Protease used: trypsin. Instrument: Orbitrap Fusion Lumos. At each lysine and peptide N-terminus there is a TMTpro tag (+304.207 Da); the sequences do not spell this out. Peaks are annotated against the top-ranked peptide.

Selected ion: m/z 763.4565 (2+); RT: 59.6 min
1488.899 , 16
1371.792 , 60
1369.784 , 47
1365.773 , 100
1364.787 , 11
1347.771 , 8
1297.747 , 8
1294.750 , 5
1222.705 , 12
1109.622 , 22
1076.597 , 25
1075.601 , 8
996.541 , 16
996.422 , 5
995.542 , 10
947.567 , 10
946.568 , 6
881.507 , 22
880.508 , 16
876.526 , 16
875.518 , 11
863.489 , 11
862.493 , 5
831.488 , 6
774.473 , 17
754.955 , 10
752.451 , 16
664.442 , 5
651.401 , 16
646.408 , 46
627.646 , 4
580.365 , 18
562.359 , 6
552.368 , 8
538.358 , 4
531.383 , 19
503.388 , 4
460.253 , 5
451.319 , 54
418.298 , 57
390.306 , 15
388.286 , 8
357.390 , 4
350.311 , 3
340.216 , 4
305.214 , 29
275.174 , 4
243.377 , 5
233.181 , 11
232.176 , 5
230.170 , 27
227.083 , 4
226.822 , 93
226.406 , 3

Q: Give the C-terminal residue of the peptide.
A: The residue is lysine (K).

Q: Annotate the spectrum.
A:
- 451.319: y1
- 580.365: y2
- 651.401: y3
- 752.451: y4
- 880.508: y5
- 995.542: y6
- 418.298: b1
- 531.383: b2
- 646.408: b3
- 774.473: b4
- 875.518: b5
- 946.568: b6
- 1075.601: b7
- 562.359: y2-18
- 862.493: y5-18
- 863.489: y5-17
- 390.306: a1
- 503.388: a2
- 754.955: precursor-17(2+)
- 305.214: whole tag

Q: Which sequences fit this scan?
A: LLDQTAEK
How sure: 99%

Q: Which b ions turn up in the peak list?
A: b1, b2, b3, b4, b5, b6 and b7.

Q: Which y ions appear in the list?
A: y1, y2, y3, y4, y5 and y6.